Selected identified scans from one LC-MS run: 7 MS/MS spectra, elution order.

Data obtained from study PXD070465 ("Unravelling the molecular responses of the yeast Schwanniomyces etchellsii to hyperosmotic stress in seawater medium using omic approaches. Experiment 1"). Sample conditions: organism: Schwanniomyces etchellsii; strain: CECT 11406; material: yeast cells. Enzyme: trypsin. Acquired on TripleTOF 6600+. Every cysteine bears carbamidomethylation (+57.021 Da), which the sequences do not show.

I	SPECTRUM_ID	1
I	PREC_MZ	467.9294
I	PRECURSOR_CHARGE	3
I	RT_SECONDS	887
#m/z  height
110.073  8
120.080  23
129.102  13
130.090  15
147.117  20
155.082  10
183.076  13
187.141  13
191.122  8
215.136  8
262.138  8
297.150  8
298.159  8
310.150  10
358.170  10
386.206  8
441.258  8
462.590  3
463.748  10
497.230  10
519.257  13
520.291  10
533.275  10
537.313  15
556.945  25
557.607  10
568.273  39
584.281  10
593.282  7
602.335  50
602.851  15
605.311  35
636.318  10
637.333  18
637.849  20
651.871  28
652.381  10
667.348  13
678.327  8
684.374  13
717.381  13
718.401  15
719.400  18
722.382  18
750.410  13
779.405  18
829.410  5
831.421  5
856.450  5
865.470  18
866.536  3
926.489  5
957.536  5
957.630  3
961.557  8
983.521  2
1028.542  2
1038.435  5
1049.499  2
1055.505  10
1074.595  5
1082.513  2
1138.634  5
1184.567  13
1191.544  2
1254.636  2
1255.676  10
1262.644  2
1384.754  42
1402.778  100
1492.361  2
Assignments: y2+ +DK = 262.138, y5+ +TEL = 605.311, y6+ +I = 718.401, y7+ +F = 865.470, y11++ = 637.333, b5+ = 537.313, b6+ +F = 684.374, b11+ = 1255.676, y1-H2O+ = 129.102, b5-NH3+ = 520.291, b6-NH3+ = 667.348, immonium H = 110.073, immonium F = 120.080
Best hit: KVTAHFITELDK
P(correct): 99%
Mass error: +0.0 ppm; Residues the ladder does not order: V2-H5, T8-L10

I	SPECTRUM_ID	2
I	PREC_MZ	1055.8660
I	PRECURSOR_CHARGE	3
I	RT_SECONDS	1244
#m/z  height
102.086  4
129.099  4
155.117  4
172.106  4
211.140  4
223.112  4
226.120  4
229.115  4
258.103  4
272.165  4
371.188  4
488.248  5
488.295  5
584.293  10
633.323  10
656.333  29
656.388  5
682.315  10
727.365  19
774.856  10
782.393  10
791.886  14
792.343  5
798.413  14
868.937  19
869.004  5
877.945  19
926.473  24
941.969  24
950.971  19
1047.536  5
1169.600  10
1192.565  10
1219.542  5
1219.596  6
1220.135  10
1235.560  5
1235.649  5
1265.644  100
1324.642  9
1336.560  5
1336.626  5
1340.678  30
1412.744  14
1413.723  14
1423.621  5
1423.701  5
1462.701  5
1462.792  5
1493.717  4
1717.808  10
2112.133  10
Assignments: y3++ +APR = 172.106, y6+ +PES = 656.333, y7+ +A = 727.365, y8+ +A = 798.413, y9+ +Q = 926.473, y12+ +PIE = 1265.644, y12++ = 633.323, y13+ +F = 1412.744, y17++ = 877.945, b12+ = 1324.642, b18++ = 950.971, b23++ = 1220.135, b4-NH3+ = 371.188, b14-NH3+ = 1493.717, b15-H2O++ = 782.393, b17-NH3++ = 868.937, b18-H2O++ = 941.969, b20-NH3++ = 1047.536
Best hit: TKASEATQHEQISVAATFPIEQAAPESAPR
P(correct): 90%
Mass error: +0.7 ppm; Residues the ladder does not order: T1-I12, V14-T17, P19-E21, P25-S27, A28-R30

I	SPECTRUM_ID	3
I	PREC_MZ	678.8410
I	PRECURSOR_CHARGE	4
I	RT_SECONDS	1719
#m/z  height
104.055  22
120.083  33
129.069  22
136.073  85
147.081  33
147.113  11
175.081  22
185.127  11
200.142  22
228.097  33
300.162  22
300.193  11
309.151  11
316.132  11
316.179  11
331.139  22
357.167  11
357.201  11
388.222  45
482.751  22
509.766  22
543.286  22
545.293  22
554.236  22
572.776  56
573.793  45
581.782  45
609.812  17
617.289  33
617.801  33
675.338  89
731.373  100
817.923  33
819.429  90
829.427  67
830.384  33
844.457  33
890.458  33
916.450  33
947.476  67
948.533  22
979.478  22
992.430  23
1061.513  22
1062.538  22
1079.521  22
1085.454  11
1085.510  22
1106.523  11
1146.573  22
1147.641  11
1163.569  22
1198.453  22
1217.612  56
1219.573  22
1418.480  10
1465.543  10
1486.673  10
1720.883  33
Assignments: y6+ = 819.429, y7+ +A = 890.458, y8+ +G = 947.476, y9++ +A = 509.766, y10++ +A = 545.293, y11+ +G = 1146.573, y11++ = 573.793, y12+ +A = 1217.612, y14++ +LM = 731.373, y17+ +STA = 1720.883, b9+ = 829.427, b11+ +YS = 1079.521, y3-NH3++ = 200.142, b3-H2O+ = 228.097, b11-H2O+ = 1061.513, b12-H2O++ = 581.782, b13-H2O++ = 617.289, b13-NH3++ = 617.801, int AL = 185.127, immonium M = 104.055, immonium Y = 136.073
Best hit: SSAGLKPMGYSTALMAGAAGAWCGLKR
P(correct): 90%
Mass error: +0.1 ppm; Residues the ladder does not order: S1-G9, T12-A13, L14-M15, W22-R27

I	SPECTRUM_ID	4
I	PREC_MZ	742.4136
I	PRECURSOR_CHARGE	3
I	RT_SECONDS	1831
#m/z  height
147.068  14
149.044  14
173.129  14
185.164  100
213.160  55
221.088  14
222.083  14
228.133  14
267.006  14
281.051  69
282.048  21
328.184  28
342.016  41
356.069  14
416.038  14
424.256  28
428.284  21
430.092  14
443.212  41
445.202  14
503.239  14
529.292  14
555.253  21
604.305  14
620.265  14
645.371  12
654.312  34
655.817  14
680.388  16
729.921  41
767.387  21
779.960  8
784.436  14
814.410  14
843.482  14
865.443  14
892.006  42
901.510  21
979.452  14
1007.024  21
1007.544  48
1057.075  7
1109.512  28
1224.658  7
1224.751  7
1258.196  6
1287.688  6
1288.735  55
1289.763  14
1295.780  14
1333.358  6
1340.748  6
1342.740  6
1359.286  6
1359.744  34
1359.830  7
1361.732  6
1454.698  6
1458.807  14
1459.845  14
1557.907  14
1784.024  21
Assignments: y4+ = 428.284, y11+ = 1288.735, y12+ +A = 1359.744, y12++ = 680.388, y13+ +V = 1458.807, y13++ = 729.921, y14+ +V = 1557.907, y15++ +Q = 843.482, y16++ +P = 892.006, y18++ +DD = 1007.024, b2+ +LV = 213.160, b3+ +D = 328.184, b4+ +D = 443.212, b7+ +PQV = 767.387, y12-NH3+ = 1342.740, a2+ = 185.164, int QV = 228.133, int PQVV = 424.256
Best hit: LVDDPQVVAPFM[Oxidation]DKLLPALK
P(correct): 90%
Mass error: +0.6 ppm; Residues the ladder does not order: L1-V2, P10-L16, P17-K20

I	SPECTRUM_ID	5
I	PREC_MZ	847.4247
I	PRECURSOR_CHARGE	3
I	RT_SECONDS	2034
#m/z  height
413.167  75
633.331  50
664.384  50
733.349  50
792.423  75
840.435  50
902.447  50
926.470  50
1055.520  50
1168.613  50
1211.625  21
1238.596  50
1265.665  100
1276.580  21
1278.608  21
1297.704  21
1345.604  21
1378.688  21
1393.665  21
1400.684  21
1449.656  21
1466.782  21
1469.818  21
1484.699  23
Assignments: y5+ = 664.384, y7+ +DF = 926.470, y8+ +E = 1055.520, y9+ +I = 1168.613, y10+ +P = 1265.665, y10++ = 633.331, b7+ = 792.423, int PAED = 413.167
Best hit: LEHELGIPAEDAPIEDFQFLTR
P(correct): 90%
Mass error: -2.8 ppm; Residues the ladder does not order: L1-I7, P8-A12, D16-F17, Q18-R22

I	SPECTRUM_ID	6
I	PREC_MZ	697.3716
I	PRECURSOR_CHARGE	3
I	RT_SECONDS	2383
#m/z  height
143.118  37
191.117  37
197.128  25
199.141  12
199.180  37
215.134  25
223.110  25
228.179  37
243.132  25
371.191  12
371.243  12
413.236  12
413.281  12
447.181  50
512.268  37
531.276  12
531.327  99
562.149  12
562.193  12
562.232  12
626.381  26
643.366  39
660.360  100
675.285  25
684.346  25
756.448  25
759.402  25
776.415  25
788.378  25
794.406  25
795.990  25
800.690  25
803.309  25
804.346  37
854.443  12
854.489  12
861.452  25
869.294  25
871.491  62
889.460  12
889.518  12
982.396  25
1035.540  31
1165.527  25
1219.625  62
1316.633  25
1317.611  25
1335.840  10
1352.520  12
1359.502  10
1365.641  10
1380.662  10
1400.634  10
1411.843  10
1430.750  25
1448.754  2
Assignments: y5+ = 531.327, y6+ +E = 660.360, y9+ +FDI = 1035.540, y11+ +PS = 1219.625, b6+ = 643.366, b7+ +L = 756.448, b8+ +D = 871.491, b13+ = 1430.750, y12-H2O+ = 1316.633, y12-NH3+ = 1317.611, b5-H2O+ = 512.268, a2+ = 199.180, int IEAV = 413.236
Best hit: ILSDTILDPSFDIEAVVSR
P(correct): 90%
Mass error: -0.6 ppm; Residues the ladder does not order: I1-I6, P9-S10, F11-I13, A15-R19

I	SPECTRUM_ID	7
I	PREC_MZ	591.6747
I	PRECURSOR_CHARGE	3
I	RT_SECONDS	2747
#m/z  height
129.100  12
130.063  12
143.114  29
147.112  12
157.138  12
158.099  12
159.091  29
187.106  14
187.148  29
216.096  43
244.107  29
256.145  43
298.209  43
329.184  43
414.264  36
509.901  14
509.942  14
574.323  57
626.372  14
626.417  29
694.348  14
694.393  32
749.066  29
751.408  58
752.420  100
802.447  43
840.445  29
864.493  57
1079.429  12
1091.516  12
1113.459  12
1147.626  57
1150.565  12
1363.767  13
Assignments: y1+ +K = 147.112, y5+ = 694.393, y6+ +G = 751.408, y7+ +L = 864.493, y9+ +PW = 1147.626, y9++ = 574.323, b3+ +ALL = 298.209, y1-H2O+ = 129.100, immonium W = 159.091
Best hit: ALLTNIPWLGWTFLK
P(correct): 90%
Mass error: -0.1 ppm; Residues the ladder does not order: A1-L3, T4-I6, P7-W8, W11-L14